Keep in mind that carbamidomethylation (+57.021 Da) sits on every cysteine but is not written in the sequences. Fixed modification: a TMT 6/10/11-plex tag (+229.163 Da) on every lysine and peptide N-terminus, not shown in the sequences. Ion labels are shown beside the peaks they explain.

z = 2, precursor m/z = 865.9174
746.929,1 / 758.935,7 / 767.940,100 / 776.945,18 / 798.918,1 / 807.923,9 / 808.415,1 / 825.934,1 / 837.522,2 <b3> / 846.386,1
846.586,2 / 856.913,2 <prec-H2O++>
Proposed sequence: SYKS(ph)QSAS(ph)VR
Assignment confidence: outside chance
Runners-up: SYKS(ph)QS(ph)ASVR, outside chance; SYKSQS(ph)AS(ph)VR, outside chance
Localization is not certain.

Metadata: In terms of species, the sample is from Plasmodium falciparum 3D7. Recorded for this sample: strain: 3D7 DiCre PP7-HA:loxP; material: schizonts (saponin-lysed parasite pellet); medium: RPMI 1640 with Albumax II in human erythrocytes; extract: SMOAC phosphopeptide enrichment, basic reversed-phase fractionation; tmt channels: vehicle (DMSO) vs rapamycin-induced PP7 disruption, 5 each; fraction: fraction 4. The digesting enzyme was trypsin. How were the spectra acquired? On Orbitrap Eclipse, using CID.